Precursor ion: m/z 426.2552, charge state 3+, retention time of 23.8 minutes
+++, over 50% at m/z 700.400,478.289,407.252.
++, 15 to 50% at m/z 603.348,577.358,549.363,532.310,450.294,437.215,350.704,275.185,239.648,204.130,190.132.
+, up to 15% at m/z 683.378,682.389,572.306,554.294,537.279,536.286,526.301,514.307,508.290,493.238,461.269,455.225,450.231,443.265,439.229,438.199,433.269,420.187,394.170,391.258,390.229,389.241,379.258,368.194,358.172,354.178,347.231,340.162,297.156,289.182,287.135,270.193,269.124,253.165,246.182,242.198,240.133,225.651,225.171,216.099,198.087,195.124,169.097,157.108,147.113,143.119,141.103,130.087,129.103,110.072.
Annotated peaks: y1+ (147.113), y2+ (246.182), y3+ (347.231), y4+ (461.269), y5+ (532.310), y6+ (603.348), y7+ (700.400), y7++ (350.704), b2+ (270.193), b3+ (407.252), b3++ (204.130), b4+ (478.289), b4++ (239.648), b5+ (577.358), b5++ (289.182), y1-H2O+ (129.103), y1-NH3+ (130.087), y4-H2O+ (443.265), y7-H2O+ (682.389), y7-NH3+ (683.378), b2-NH3+ (253.165), b3-H2O+ (389.241), b3-NH3+ (390.229), b3-H2O++ (195.124), a2+ (242.198), a3+ (379.258), a4+ (450.294), a5+ (549.363), int PA-CO (141.103), int PA (169.097), int NT-H2O (198.087), int NT (216.099), int PAA (240.133), int ANT-H2O (269.124), int ANT (287.135), int PAAN (354.178), int AANT (358.172), int PAANT (455.225), int PAANTV (554.294), immonium H (110.072)
Hits:
* RLHAVPAANTVK (near certain, 99%)
Modified residues: none
Formula: C56H97N19O15
Monoisotopic mass: 1275.7412 Da
Intensity explained: 84%
Cleavages seen: 10 of 11
Protein: Fibroblast growth factor receptor 2 (FGFR2, P21802)
Residues: 165-176
Taxon: Homo sapiens
Observed mass: 1275.744 Da

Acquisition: Sample source (organism): Homo sapiens. The protein sample was treated with trypsin for digestion. Precursors were fragmented using HCD.